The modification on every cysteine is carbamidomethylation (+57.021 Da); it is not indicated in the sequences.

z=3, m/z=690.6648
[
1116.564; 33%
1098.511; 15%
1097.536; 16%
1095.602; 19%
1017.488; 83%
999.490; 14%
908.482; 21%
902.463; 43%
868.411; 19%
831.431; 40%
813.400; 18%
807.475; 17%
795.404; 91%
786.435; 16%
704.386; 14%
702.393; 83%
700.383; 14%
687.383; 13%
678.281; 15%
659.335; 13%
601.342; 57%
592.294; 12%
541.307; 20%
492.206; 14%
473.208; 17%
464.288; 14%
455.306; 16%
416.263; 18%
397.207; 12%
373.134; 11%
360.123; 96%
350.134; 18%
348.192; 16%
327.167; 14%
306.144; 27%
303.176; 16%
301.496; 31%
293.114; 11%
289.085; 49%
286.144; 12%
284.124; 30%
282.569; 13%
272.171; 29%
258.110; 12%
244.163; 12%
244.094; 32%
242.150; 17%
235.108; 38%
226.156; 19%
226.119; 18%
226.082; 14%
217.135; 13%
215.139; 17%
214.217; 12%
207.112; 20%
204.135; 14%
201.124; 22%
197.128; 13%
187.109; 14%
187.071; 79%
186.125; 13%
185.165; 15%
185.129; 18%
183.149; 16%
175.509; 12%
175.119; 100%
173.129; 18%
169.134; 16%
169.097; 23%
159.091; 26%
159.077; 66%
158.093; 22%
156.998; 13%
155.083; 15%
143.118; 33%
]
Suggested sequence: DAGEYAAYLVDAETGQLQR (prob. 0.99)
PTMs: none | Elemental formula: C89H136N24O33 | Calculated mass: 2068.9702 Da | Error: +1.2 ppm | Intensity explained: 42% | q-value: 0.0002
Labelled peaks:
175.119 → y1
303.176 → y2
416.263 → y3
601.342 → y5
702.393 → y6
831.431 → y7
902.463 → y8
1017.488 → y9
1116.564 → y10
187.071 → b2
244.094 → b3
373.134 → b4
678.281 → b7
158.093 → y1-NH3
999.490 → y9-H2O
226.082 → b3-H2O
159.077 → a2
258.110 → int. AGE
306.144 → int. YAA
348.192 → int. AYL
350.134 → int. GEY

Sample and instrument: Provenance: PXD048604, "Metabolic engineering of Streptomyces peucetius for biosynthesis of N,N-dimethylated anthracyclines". Taxon: Streptomyces peucetius subsp. caesius. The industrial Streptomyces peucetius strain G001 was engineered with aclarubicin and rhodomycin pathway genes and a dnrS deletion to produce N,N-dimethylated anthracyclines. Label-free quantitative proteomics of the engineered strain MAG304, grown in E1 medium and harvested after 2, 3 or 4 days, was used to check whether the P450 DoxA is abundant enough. The peptides result from digestion with trypsin. Spectra from Q Exactive HF, fragmentation method HCD.